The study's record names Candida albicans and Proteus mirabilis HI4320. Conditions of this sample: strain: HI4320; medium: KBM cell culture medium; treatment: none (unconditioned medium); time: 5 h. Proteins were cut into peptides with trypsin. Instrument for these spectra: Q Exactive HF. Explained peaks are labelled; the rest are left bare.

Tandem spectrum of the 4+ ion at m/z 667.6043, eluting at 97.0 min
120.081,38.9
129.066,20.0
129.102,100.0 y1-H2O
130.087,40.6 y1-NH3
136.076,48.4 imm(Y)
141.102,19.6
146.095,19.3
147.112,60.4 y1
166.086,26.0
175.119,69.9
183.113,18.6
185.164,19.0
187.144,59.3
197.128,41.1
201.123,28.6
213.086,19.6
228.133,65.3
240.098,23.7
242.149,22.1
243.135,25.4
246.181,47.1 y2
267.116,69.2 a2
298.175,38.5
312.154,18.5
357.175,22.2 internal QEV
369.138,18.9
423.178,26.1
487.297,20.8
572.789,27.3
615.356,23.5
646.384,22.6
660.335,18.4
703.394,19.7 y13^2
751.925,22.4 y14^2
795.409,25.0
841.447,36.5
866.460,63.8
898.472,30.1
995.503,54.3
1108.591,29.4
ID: MYQQEVTITAPN(deam)GLHTRPAAQLVK
Confidence in the match: toss-up
Not ruled out: MYQQEVTITAPNGLHTRPAAQ(deam)LVK [long shot]
Too few site-determining ions to place the modification firmly.
Observed mass: 2666.388 Da